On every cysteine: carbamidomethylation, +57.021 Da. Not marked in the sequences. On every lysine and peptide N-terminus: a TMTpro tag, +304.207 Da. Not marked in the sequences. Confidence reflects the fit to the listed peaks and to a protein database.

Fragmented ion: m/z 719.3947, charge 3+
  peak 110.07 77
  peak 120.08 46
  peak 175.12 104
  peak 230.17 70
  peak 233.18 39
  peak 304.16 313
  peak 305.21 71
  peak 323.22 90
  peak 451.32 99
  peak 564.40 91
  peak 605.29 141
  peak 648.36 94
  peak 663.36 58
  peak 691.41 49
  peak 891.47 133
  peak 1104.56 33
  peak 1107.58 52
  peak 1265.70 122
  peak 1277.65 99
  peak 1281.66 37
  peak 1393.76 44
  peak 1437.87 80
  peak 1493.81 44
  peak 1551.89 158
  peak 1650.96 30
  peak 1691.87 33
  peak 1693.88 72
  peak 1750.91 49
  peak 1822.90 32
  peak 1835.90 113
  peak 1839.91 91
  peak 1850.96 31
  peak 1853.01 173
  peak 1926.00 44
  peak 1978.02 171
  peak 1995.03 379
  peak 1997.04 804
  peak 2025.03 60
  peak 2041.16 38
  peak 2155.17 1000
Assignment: TGAELDIKDVSDER (99%)
Modified residues: only the fixed ones; Formula: C79[13C]14H156N20[15N]4O33; Backbone bonds with an ion: 8 of 13; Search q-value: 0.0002; Protein's organism: Rattus norvegicus; Order not shown by the fragments: A3-E4, L5-D6, I7-D9, S11-D12
Assignments: 175.12 is y1; 304.16 is y2; 305.21 is whole tag; 605.29 is y5; 663.36 is b4; 891.47 is b6; 1265.70 is y8; 1493.81 is y10; 1551.89 is b9; 1650.96 is b10; 1693.88 is y12; 1750.91 is y13; 1853.01 is b12

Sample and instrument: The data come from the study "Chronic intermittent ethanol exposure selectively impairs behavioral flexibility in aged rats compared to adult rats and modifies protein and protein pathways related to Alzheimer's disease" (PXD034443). The biological source of the sample is Rattus norvegicus. Recorded for this sample: material: hippocampus; time: aged (70 weeks old at start); tmt mix: ethanol gavage and water gavage rats; fraction: 16. Digested with trypsin. Spectra were acquired on Q Exactive HF.